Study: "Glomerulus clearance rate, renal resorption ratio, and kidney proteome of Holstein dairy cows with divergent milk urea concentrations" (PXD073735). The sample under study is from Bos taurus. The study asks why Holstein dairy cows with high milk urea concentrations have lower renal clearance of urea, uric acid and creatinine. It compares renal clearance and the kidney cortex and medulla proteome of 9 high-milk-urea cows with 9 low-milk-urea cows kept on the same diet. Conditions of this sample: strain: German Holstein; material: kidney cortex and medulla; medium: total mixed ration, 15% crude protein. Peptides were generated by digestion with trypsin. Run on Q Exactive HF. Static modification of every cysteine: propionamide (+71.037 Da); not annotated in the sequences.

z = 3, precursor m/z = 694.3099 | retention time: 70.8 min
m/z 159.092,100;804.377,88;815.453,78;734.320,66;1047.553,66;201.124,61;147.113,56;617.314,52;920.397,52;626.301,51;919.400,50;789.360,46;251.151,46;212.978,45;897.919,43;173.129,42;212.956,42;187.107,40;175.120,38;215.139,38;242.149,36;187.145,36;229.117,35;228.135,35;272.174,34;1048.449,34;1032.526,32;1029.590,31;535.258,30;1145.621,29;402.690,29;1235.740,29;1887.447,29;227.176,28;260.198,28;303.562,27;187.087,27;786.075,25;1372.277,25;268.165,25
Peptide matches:
1. ICDPYAWLEDPDSEQTK (confidence 0.90)
Modified residues: only the fixed ones; Chemical formula: C91H133N21O33S; Theoretical neutral mass: 2079.9095 Da; Intensity explained: 28%; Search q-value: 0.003; Protein: Prolyl endopeptidase (PREP, Q9XTA2); Position in protein: 24-40; Neutral mass: 2079.908 Da
Fragment annotation: 147.113 -> y(1); 159.092 -> Imm-W; 402.690 -> y(7)^2+; 734.320 -> b(6); 804.377 -> y(7); 919.400 -> y(8); 920.397 -> b(7); 1048.449 -> y(9)